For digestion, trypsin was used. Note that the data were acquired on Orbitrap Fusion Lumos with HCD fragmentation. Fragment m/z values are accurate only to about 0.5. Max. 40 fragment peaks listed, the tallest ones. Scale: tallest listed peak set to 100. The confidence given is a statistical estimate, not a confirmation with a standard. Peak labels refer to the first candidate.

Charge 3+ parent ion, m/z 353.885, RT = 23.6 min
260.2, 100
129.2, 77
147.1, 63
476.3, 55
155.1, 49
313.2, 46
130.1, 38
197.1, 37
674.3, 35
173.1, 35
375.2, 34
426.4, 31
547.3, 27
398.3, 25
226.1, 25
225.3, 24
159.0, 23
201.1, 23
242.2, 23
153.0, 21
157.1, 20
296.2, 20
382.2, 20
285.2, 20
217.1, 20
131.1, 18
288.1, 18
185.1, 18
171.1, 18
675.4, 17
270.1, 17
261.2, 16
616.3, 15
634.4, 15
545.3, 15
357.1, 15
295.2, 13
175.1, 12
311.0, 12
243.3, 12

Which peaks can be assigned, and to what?
y1 +K 147.1, y2 +L 260.2, y3 +D 375.2, y4 +T 476.3, y5 +A 547.3, y6 +S 634.4, b2 +KI 242.2, b3 +A 313.2, b3++ 157.1, b4 +L 426.4, y1-H2O 129.2, y6-H2O 616.3, b3-H2O 295.2, b3-NH3 296.2, a3 285.2, a4 398.3

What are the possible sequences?
KIALSATDLK - secure, 99%